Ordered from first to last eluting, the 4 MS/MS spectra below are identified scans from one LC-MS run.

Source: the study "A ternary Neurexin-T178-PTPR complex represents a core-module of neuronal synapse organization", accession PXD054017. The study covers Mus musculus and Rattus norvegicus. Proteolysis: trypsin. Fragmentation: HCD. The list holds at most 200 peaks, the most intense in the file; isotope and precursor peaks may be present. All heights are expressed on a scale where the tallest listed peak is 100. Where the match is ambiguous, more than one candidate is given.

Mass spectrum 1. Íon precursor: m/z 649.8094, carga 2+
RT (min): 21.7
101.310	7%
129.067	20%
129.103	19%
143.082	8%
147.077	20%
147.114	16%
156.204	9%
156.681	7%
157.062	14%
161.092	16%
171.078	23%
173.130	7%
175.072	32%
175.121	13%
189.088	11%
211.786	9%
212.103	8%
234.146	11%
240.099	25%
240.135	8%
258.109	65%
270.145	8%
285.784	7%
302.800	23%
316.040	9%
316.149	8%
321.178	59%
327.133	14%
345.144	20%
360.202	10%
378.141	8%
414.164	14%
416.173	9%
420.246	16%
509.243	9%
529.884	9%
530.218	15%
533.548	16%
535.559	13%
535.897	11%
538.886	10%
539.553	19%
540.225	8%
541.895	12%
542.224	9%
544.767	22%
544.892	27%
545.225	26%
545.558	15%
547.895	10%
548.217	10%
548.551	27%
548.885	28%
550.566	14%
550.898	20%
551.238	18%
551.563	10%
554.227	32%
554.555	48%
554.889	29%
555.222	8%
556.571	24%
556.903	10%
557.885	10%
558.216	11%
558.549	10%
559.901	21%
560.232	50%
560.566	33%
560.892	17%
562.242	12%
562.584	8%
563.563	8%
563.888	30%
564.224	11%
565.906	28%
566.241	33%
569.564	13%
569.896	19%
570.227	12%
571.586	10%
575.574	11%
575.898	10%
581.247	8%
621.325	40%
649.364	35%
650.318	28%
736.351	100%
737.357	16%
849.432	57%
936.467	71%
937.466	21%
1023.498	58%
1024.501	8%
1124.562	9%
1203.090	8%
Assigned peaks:
- y1 +K, 147.11
- y2 +S, 234.15
- y3 +S, 321.18
- y4 +V, 420.25
- y6 +SN, 621.33
- y7 +D, 736.35
- y8 +I, 849.43
- y9 +S, 936.47
- y10 +S, 1023.50
- b2 +SS, 175.07
- y1-H2O, 129.10
- b2-H2O, 157.06
- b3-H2O, 258.11
- b4-H2O, 345.14
- a2, 147.08
- SID internal, 316.15
- y7 isotope, 737.36
- y9 isotope, 937.47
- y10 isotope, 1024.50
Candidates: {"SSTSSIDSNVSSK": "99%"}
Chemical formula: C50H87N15O25
Monoisotopic mass: 1297.5998 Da
Bond coverage: 10 of 12
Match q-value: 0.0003

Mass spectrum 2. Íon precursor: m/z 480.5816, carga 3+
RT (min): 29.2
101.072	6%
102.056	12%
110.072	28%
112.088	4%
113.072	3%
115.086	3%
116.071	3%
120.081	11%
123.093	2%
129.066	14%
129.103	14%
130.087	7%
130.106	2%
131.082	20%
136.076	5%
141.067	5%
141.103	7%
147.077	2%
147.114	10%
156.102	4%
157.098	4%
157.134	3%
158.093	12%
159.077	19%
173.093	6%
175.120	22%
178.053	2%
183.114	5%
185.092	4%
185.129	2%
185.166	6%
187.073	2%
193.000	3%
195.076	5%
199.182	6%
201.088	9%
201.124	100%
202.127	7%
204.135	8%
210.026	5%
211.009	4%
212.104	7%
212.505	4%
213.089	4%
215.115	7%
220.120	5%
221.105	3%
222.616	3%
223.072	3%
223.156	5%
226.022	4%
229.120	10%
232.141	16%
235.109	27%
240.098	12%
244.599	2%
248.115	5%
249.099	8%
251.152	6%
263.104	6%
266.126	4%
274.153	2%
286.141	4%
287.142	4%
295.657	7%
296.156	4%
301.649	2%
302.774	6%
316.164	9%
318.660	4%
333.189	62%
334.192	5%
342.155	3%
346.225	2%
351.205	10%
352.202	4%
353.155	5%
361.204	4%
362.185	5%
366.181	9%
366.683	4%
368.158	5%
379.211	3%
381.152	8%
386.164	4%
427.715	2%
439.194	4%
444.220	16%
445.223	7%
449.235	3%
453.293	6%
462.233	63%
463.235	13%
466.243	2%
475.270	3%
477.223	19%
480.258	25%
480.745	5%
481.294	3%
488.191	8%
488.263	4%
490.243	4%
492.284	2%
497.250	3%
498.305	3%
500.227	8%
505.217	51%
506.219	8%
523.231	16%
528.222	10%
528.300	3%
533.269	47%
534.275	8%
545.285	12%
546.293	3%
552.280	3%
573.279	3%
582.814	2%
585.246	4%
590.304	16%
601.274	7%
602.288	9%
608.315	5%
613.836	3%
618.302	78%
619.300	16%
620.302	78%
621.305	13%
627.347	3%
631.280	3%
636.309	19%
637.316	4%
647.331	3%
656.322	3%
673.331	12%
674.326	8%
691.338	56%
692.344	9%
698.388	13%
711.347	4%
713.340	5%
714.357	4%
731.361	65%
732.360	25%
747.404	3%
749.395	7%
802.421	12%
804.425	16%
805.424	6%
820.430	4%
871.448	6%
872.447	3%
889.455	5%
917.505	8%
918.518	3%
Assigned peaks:
- y1 +R, 175.12
- y2 +G, 232.14
- y3 +T, 333.19
- y4 +E, 462.23
- y5 +A, 533.27
- y6 +S, 620.30
- y7 +A, 691.34
- y8 +L, 804.43
- y9 +L, 917.51
- b3 +EQQ, 386.16
- b4 +H, 523.23
- b5 +L, 636.31
- b5++, 318.66
- b6 +L, 749.40
- b7 +A, 820.43
- y1-NH3, 158.09
- y2-NH3, 215.12
- y3-NH3, 316.16
- y4-H2O, 444.22
- y4-H2O++, 222.62
- y6-H2O, 602.29
- y6-H2O++, 301.65
- y7-H2O, 673.33
- y11-H2O++, 582.81
- y12-NH3++, 647.33
- b2-H2O, 240.10
- b3-H2O, 368.16
- b4-H2O, 505.22
- b5-H2O, 618.30
- b7-H2O, 802.42
- b8-H2O, 889.46
- a1, 102.06
- a5, 608.32
- AS-CO internal, 131.08
- AS-H2O internal, 141.07
- LA-CO internal, 157.13
- AS internal, 159.08
- AE-CO internal, 173.09
- LA internal, 185.13
- AE internal, 201.09
- HL-CO internal, 223.16
- HL internal, 251.15
- QH internal, 266.13
- QHL internal, 379.21
- immonium Q, 101.07
- immonium H, 110.07
- immonium R-NH3, 112.09
- y3 isotope, 334.19
- y4-H2O isotope, 445.22
- y4 isotope, 463.24
- b4-H2O isotope, 506.22
- y5 isotope, 534.28
- b5-H2O isotope, 619.30
- y6 isotope, 621.31
- b5 isotope, 637.32
- y7 isotope, 692.34
- y8 isotope, 805.42
Candidates: {"EQQHLLASAETGR": "99%"}
Chemical formula: C59H98N20O22
Monoisotopic mass: 1438.7165 Da
Bond coverage: 10 of 12
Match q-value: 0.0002
Organism: Rattus norvegicus

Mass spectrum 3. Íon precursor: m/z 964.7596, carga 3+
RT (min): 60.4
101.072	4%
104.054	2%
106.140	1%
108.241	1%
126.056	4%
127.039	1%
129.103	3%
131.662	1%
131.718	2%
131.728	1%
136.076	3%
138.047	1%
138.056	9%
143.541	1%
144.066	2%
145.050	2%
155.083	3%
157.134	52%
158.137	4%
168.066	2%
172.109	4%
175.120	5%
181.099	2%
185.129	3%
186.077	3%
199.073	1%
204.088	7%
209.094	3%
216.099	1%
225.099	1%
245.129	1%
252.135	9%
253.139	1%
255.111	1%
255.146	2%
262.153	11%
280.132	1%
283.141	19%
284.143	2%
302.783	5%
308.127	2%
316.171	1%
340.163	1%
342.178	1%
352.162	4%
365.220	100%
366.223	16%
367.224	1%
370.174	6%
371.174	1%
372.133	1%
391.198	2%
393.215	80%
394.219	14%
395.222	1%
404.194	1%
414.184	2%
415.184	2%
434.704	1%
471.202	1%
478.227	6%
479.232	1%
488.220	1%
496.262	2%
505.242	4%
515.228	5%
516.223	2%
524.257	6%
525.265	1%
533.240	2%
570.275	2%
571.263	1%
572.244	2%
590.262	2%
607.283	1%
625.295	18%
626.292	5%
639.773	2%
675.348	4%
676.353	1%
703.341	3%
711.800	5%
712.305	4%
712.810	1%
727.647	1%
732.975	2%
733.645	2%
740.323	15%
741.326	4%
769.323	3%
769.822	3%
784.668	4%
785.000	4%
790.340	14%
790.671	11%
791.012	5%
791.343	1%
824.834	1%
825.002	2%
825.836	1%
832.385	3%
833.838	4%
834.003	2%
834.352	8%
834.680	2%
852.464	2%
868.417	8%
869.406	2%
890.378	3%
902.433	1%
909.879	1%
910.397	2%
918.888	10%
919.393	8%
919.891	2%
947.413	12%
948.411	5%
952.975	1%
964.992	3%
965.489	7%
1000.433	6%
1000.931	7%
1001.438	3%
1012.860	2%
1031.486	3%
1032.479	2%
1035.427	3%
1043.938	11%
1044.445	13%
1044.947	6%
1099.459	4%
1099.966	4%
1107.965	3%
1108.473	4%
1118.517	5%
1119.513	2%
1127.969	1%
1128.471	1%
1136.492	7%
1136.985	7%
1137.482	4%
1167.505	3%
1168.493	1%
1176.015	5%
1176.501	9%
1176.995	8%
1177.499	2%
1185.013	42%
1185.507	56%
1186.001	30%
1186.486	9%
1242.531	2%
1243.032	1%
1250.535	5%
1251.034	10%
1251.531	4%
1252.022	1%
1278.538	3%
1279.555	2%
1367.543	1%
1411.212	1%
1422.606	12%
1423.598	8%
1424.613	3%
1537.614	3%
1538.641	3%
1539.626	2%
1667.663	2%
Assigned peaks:
- y1 +R, 175.12
- y2 +S, 262.15
- y3 +E, 391.20
- y4 +S, 478.23
- y5 +F, 625.30
- y6 +D, 740.32
- y7 +K, 868.42
- y8 +Y, 1031.49
- y9 +S, 1118.52
- y10 +C(cam), 1278.54
- y10++, 639.77
- y12 +GS, 1422.61
- y12++, 711.80
- y13 +D, 1537.61
- y13++, 769.32
- y14++ +E, 833.84
- y15++ +L, 890.38
- y16++ +G, 918.89
- y17++ +Y, 1000.43
- y18++ +S, 1043.94
- y19++ +Q, 1107.97
- y20++ +G, 1136.49
- y21++ +P, 1185.01
- y22++ +M, 1250.54
- b2 +(pyro)-QP, 209.09
- b3 +A, 280.13
- b4 +I, 393.22
- b5 +M, 524.26
- y2-NH3, 245.13
- y5-H2O, 607.28
- y14-H2O++, 824.83
- y16-H2O++, 909.88
- y16-NH3++, 910.40
- y18-NH3++, 1035.43
- y19-NH3++, 1099.46
- y20-NH3++, 1127.97
- y21-H2O++, 1176.02
- y21-NH3++, 1176.50
- b23-H2O++, 1242.53
- a2, 181.10
- a3, 252.14
- a4, 365.22
- a5, 496.26
- PG internal, 155.08
- AI-CO internal, 157.13
- AI internal, 185.13
- QS internal, 216.10
- PGQ internal, 283.14
- SYG internal, 308.13
- AIM internal, 316.17
- PGQS internal, 370.17
- MPGQ internal, 414.18
- GLED internal, 415.18
- PGQSY internal, 533.24
- PGQSYG internal, 590.26
- immonium Q, 101.07
- immonium M, 104.05
- immonium Y, 136.08
- AI-CO internal isotope, 158.14
- a3 isotope, 253.14
- PGQ internal isotope, 284.14
- a4 isotope, 366.22
- a4 2nd isotope, 367.22
- PGQS internal isotope, 371.17
- b4 isotope, 394.22
- b4 2nd isotope, 395.22
- y4 isotope, 479.23
- b5 isotope, 525.27
- y12++ isotope, 712.31
- y12++ 2nd isotope, 712.81
- y6 isotope, 741.33
- y13++ isotope, 769.82
- y16++ isotope, 919.39
- y16++ 2nd isotope, 919.89
- y17++ isotope, 1000.93
- y17++ 2nd isotope, 1001.44
- y18++ isotope, 1044.45
- y18++ 2nd isotope, 1044.95
- y19-NH3++ isotope, 1099.97
- y19++ isotope, 1108.47
- y9 isotope, 1119.51
- y20-NH3++ isotope, 1128.47
- y20++ isotope, 1136.99
- y20++ 2nd isotope, 1137.48
- y21-NH3++ isotope, 1177.00
- y21-NH3++ 2nd isotope, 1177.50
- y21++ isotope, 1185.51
- y21++ 2nd isotope, 1186.00
- b23-H2O++ isotope, 1243.03
- y22++ isotope, 1251.03
- y22++ 2nd isotope, 1251.53
- y22++ 3rd isotope, 1252.02
- y12 isotope, 1423.60
- y12 2nd isotope, 1424.61
Candidates: {"(pyro)-QPAIMPGQSYGLEDGSC(cam)SYKDFSESR": "99%"}
Chemical formula: C123H182N32O45S2
Monoisotopic mass: 2891.2378 Da
Bond coverage: 23 of 25
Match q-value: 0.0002

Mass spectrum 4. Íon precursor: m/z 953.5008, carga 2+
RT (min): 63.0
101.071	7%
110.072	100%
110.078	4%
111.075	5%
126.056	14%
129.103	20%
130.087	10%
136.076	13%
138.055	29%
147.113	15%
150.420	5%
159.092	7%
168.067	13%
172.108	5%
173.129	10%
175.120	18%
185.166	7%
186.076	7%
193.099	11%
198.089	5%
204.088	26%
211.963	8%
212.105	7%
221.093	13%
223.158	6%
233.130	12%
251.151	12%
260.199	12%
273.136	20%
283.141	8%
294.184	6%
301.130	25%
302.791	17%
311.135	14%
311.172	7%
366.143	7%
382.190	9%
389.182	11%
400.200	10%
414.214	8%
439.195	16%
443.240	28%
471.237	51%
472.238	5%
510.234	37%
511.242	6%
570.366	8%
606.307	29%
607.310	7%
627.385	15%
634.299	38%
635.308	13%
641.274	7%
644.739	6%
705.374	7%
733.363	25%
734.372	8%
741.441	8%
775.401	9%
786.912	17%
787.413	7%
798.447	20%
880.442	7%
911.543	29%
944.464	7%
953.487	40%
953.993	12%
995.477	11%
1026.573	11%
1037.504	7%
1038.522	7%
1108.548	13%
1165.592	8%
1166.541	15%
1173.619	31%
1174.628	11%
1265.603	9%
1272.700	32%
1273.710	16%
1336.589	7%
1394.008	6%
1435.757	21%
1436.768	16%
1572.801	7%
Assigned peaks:
- y1 +K, 147.11
- y2 +I, 260.20
- y5 +PNV, 570.37
- y6 +G, 627.39
- y7 +N, 741.44
- y8 +G, 798.45
- y9 +L, 911.54
- y10 +D, 1026.57
- y11 +F, 1173.62
- y12 +V, 1272.70
- y13 +Y, 1435.76
- y14 +H, 1572.80
- y14++, 786.91
- b2 +GY, 221.09
- b4 +IH, 471.24
- b5 +Y, 634.30
- b6 +V, 733.36
- b7 +F, 880.44
- b8 +D, 995.48
- b9 +L, 1108.55
- b10 +G, 1165.59
- y1-H2O, 129.10
- y1-NH3, 130.09
- a2, 193.10
- a4, 443.24
- a5, 606.31
- a6, 705.37
- PN internal, 212.11
- IH-CO internal, 223.16
- IH internal, 251.15
- HY-CO internal, 273.14
- HY internal, 301.13
- PNV internal, 311.17
- HYV internal, 400.20
- YIH internal, 414.21
- immonium H, 110.07
- immonium Y, 136.08
- immonium H isotope, 111.08
- b4 isotope, 472.24
- a5 isotope, 607.31
- b5 isotope, 635.31
- b6 isotope, 734.37
- y14++ isotope, 787.41
- y11 isotope, 1174.63
- y12 isotope, 1273.71
- y13 isotope, 1436.77
Candidates: {"GYIHYVFDLGNGPNVIK": "99%"}
Chemical formula: C90H132N22O24
Monoisotopic mass: 1904.9785 Da
Bond coverage: 13 of 16
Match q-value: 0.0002